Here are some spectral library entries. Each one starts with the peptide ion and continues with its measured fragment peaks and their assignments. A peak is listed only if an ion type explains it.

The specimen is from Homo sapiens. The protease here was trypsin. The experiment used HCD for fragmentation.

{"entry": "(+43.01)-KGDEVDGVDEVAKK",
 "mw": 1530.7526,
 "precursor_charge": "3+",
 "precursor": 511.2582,
 "mz": [129.102, 130.086, 147.113, 275.207, 278.675, 302.098, 327.129, 344.143, 345.194, 346.244, 401.165, 415.179, 423.240, 445.312, 456.170, 473.197, 555.239, 556.344, 572.267, 574.354, 670.267, 689.382, 727.288, 744.313, 788.448, 845.473, 960.500],
 "intensity": [100, 15, 25, 20, 6, 9, 7, 12, 10, 25, 6, 7, 5, 18, 8, 16, 11, 5, 9, 18, 8, 55, 11, 9, 5, 13, 17],
 "ann": ["y1-H2O", "y1-NH3", "y1", "y2", "y5-H2O++", "int. GDE", "b3-NH3", "int. DEV", "y6++", "y3", "int. GDEV", "int. DEVA", "y8++", "y4", "b4-NH3", "b4", "b5-NH3", "y5-H2O", "b5", "y5", "b6-NH3", "y6", "b7-NH3", "b7", "y7", "y8", "y9"]}
Reliability: 99%

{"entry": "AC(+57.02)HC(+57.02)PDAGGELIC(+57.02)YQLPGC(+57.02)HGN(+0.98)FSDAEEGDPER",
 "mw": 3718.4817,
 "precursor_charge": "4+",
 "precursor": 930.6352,
 "mz": [101.072, 102.056, 110.072, 133.044, 136.077, 175.120, 187.073, 244.095, 274.124, 292.131, 296.109, 298.099, 315.114, 324.103, 369.137, 384.190, 401.217, 452.163, 463.669, 501.173, 519.184, 528.191, 529.163, 565.249, 573.267, 575.730, 584.734, 624.223, 702.310, 741.249, 780.819, 781.319, 812.285, 831.355, 869.306, 889.344, 889.848, 902.392, 926.333, 928.867, 937.873, 994.416, 1017.418, 1049.438, 1049.936, 1055.375, 1104.452, 1139.978, 1140.477, 1168.460, 1211.483, 1219.993, 1251.520, 1281.545, 1423.568, 1560.623, 1874.742],
 "intensity": [6, 7, 8, 12, 11, 18, 5, 7, 8, 11, 16, 6, 6, 11, 7, 6, 100, 30, 7, 5, 5, 34, 14, 9, 14, 5, 20, 8, 13, 7, 6, 6, 10, 6, 7, 5, 7, 17, 8, 7, 77, 18, 5, 6, 14, 41, 6, 15, 25, 30, 7, 17, 9, 14, 13, 4, 11],
 "ann": ["imm(Q)", "imm(E)", "imm(H)", "imm(C(cam))", "imm(Y)", "y1", "int. DA", "int. DAG", "int. IC(+57.02)", "int. YQ", "int. C(+57.02)Y-CO", "int. C(+57.02)H", "int. PGC(+57.02)", "int. C(+57.02)Y", "b3", "y3-NH3", "y3", "int. C(+57.02)YQ", "b9++", "a4", "b10-H2O++", "b10++", "b4", "int. IC(+57.02)YQ", "y5", "b11-H2O++", "b11++", "int. PGC(+57.02)HGN(+0.98)", "y6", "b6", "y14++", "y14++ iso1", "b7", "y7", "b8", "y16++", "y16++ iso1", "y8", "b9", "y17-H2O++", "y17++", "y18++", "y9", "y19-H2O++", "y19-NH3++", "b10", "y10", "y20++", "y20++ iso1", "b11", "y21-NH3++", "y21++", "y11", "b12", "y13", "y14", "y17"]}
Reliability: 99%

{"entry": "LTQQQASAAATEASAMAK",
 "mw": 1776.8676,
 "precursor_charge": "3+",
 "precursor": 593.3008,
 "mz": [129.103, 130.087, 145.098, 147.114, 155.083, 159.078, 173.093, 187.145, 197.130, 203.104, 212.104, 215.140, 218.152, 230.115, 231.099, 257.126, 325.190, 349.194, 358.175, 420.231, 431.213, 466.733, 471.261, 507.264, 578.301, 599.320, 670.355, 707.344, 739.378, 757.389, 808.392, 810.409, 828.424, 861.419, 879.430, 899.463, 932.456, 950.467, 1003.495],
 "intensity": [17, 10, 11, 22, 9, 9, 14, 20, 9, 12, 12, 15, 26, 18, 16, 18, 11, 23, 10, 18, 17, 13, 12, 41, 100, 24, 15, 63, 41, 10, 87, 33, 27, 28, 47, 13, 18, 22, 10],
 "ann": ["y1-H2O", "y1-NH3", "int. AT-CO", "y1", "int. AT-H2O", "int. AS", "int. AT", "a2", "b2-H2O", "int. TE-CO", "int. TQ-H2O", "b2", "y2", "int. TQ", "int. TE", "int. QQ", "b3-H2O", "y3", "int. TQQ", "y4", "y9-H2O++", "y10-H2O++", "b4", "y5", "y6", "b5", "b6", "y7", "b7-H2O", "b7", "y8", "b8-H2O", "b8", "y9-H2O", "y9", "b9", "y10-H2O", "y10", "y11-H2O"]}
Reliability: 99%